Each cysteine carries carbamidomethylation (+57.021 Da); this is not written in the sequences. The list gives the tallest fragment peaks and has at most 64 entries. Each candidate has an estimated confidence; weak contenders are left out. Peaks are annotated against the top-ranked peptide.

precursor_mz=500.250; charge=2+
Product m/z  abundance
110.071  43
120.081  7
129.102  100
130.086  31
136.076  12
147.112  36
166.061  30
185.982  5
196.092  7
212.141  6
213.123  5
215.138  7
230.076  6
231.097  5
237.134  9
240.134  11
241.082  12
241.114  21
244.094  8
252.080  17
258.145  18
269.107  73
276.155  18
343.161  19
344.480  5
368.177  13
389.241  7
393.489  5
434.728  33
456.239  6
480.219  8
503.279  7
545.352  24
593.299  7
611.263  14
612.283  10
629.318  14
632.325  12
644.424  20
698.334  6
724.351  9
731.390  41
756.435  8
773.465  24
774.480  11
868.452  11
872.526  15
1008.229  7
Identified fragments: [(110.071, "immonium H"), (129.102, "y1-H2O"), (130.086, "y1-NH3"), (147.112, "y1"), (237.134, "int HV"), (241.114, "a2"), (244.094, "int EN"), (258.145, "y2-H2O"), (269.107, "b2"), (276.155, "y2"), (343.161, "int VEN"), (368.177, "b3"), (389.241, "y3"), (434.728, "y7^2+"), (480.219, "int HVEN"), (503.279, "y4"), (611.263, "b5"), (632.325, "y5"), (724.351, "b6"), (731.390, "y6"), (868.452, "y7")]
Rank 1: MHVENIEK
Posterior probability: 99%
Modifications: none | Calculated monoisotopic mass: 998.4855 Da | Intensity explained: 65% | Cleavages seen: 7 of 7 | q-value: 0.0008 | Observed mass: 998.485 Da

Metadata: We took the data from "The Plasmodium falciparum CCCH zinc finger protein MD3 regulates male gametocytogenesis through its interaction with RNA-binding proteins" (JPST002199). Sample details: organism: Plasmodium falciparum. The proteins had been digested by trypsin. Fragmentation used: HCD.